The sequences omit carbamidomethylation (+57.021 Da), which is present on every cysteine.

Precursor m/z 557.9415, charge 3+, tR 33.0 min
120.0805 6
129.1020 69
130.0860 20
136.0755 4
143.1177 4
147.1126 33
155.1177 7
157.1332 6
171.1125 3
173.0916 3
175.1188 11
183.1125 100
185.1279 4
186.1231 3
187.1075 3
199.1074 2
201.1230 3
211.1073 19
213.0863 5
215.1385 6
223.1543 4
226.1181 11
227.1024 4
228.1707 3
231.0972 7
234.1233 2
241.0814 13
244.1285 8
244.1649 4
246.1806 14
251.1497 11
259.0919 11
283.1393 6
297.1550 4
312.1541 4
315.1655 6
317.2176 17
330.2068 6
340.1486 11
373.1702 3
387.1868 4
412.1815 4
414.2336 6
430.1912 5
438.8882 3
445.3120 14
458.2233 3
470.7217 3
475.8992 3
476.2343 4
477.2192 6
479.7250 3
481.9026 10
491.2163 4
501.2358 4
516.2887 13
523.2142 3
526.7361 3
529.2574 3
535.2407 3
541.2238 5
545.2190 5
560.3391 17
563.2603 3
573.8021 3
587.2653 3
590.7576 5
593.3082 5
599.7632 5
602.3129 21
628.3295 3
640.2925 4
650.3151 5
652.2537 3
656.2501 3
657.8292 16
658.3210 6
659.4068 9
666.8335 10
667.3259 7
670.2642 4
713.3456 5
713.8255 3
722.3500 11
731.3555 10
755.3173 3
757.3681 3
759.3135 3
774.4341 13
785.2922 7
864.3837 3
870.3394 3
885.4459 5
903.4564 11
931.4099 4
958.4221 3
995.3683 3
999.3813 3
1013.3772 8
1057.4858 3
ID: (-17.03)-QVEEGDKEDVDKAVK, very high, 99%
Modified residues: cyclisation to pyroglutamate on the N-terminus
Theoretical neutral mass: 1670.7999 Da
Intensity explained: 64%
Bond coverage: 12 of 14
Protein match: Aldehyde dehydrogenase 1A1 (ALDH1A1, P00352)
Position in protein: 51-65
Protein's organism: Homo sapiens
Precursor neutral mass: 1670.803 Da
Ion assignments: y1-H2O 129.1020, y1-NH3 130.0860, int. AV-CO 143.1177, y1 147.1126, int. AV 171.1125, a2 183.1125, b2 211.1073, y2-H2O 228.1707, int. EE-CO 231.0972, int. EE-H2O 241.0814, int. DK 244.1285, y2 246.1806, int. EE 259.0919, a3 312.1541, int. DKA 315.1655, y3 317.2176, y6^2 330.2068, b3 340.1486, int. DKE 373.1702, int. VDKA 414.2336, int. EGDK 430.1912, y4 445.3120, int. DVDK 458.2233, y9^2 516.2887, y5 560.3391, y10^2 573.8021, y11-H2O^2 593.3082, y11^2 602.3129, y12-H2O^2 657.8292, y12-NH3^2 658.3210, y6 659.4068, y12^2 666.8335, b13^2 713.8255, y13-H2O^2 722.3500, y13^2 731.3555, y7 774.4341

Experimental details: The biological material was derived from Homo sapiens. Tandem mass spectra were obtained by HCD.